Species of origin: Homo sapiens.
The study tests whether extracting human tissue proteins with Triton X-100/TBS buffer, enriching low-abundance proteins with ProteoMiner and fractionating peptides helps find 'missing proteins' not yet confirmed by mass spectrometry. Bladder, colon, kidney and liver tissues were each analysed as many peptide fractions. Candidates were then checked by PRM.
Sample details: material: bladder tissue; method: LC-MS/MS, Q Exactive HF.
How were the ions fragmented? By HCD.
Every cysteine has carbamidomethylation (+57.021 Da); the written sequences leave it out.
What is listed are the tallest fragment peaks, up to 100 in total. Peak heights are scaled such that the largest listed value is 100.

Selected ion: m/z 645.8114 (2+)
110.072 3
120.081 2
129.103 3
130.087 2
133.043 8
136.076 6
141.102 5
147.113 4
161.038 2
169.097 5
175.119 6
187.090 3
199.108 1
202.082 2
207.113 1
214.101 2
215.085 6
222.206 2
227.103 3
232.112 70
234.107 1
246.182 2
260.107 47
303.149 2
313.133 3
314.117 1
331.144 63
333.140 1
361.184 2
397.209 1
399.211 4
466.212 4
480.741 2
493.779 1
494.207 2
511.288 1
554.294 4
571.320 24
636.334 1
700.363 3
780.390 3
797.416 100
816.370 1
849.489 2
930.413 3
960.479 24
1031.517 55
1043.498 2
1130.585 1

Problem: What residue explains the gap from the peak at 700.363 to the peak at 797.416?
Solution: The spacing of 97.053 matches proline (P), whose residue mass is 97.053.

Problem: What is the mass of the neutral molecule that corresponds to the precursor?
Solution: Mass (neutral) 1289.608 Da, computed as (m/z − 1.00728) × 2.

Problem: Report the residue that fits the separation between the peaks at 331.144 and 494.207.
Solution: Delta = 163.063; match: tyrosine (Y) (residue mass 163.063).

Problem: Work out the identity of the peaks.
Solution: y1 +R 175.12 | y3 +GE 361.18 | y5 +PL 571.32 | y6 +E 700.36 | y7 +P 797.42 | y7++ 399.21 | y8 +Y 960.48 | y8++ 480.74 | y9 +A 1031.52 | y10 +V 1130.59 | b2 +CV 260.11 | b3 +A 331.14 | b4 +Y 494.21 | y5-NH3 554.29 | y7-NH3 780.39 | b3-H2O 313.13 | a1 133.04 | a2 232.11 | a3 303.15 | a4 466.21 | internal PE-CO 199.11 | internal PE 227.10 | internal EPLG 397.21 | imm(Y) 136.08

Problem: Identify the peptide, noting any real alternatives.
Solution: CVAYPEPLGER, 99%

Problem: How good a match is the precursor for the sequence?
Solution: The theoretical m/z is 645.8110, which gives an error of +0.6 ppm.

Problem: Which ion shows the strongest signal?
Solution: It is y7 at m/z 797.416: the last 7 residues (PEPLGER), charge 1+.

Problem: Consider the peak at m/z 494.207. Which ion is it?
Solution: The peak at m/z 494.207 is b4: the first 4 residues (CVAY), charge 1+.

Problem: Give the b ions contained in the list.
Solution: b2, b3 and b4.